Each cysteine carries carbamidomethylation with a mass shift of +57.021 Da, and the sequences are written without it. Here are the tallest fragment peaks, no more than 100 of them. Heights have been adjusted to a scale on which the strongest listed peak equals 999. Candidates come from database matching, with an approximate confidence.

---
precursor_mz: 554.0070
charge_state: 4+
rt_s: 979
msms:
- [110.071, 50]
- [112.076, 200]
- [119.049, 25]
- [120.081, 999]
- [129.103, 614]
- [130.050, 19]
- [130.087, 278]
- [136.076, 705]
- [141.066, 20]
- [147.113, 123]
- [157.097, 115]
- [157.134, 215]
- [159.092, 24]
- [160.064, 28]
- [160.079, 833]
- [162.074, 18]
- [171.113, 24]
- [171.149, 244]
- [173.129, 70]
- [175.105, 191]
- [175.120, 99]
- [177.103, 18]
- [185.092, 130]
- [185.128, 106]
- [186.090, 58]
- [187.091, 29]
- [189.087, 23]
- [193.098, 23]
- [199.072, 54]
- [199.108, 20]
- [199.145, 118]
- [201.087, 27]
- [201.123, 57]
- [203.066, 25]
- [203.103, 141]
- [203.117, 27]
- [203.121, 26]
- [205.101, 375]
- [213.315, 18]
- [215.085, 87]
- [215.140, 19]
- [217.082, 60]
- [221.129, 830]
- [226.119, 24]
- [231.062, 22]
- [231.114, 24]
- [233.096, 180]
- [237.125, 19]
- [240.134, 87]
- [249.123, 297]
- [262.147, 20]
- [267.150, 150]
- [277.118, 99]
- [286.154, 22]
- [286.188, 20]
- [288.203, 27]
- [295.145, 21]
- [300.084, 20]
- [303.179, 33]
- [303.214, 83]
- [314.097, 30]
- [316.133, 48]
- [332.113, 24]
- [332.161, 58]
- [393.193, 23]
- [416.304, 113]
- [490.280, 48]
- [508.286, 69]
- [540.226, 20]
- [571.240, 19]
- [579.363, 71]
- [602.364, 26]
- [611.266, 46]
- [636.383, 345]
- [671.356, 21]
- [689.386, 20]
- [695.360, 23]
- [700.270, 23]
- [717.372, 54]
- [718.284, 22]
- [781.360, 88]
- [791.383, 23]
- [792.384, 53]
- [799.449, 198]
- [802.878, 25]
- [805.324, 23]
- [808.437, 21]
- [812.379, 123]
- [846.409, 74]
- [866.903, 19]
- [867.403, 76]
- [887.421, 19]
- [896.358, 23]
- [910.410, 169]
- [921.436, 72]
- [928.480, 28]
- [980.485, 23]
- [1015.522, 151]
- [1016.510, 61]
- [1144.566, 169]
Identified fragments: Imm-F = 120.081, y1-H2O = 129.103, y1-NH3 = 130.087, Imm-Y = 136.076, y1 = 147.113, a2 = 205.101, b2-H2O = 215.085, b2 = 233.096, y6+++ = 267.150, y2-NH3 = 286.188, y2 = 303.214, b3-H2O = 316.133, y3 = 416.304, int(GYIR) = 490.280, y4 = 579.363, y5 = 636.383, y6 = 799.449, y14++ = 866.903, y7 = 928.480, y8 = 1015.522, y9 = 1144.566
Assignment: MTTFEDSEKESEYGYIRK 0.99
Formula: C96H145N23O35S; Monoisotopic mass: 2211.9994 Da; Share of listed intensity explained: 44%; Measured neutral mass: 2211.999 Da; Stretches of unproven order: M1-T2, T3-F4, E5-K9

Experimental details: The proteins were cleaved with trypsin. Which instrument? Q Exactive.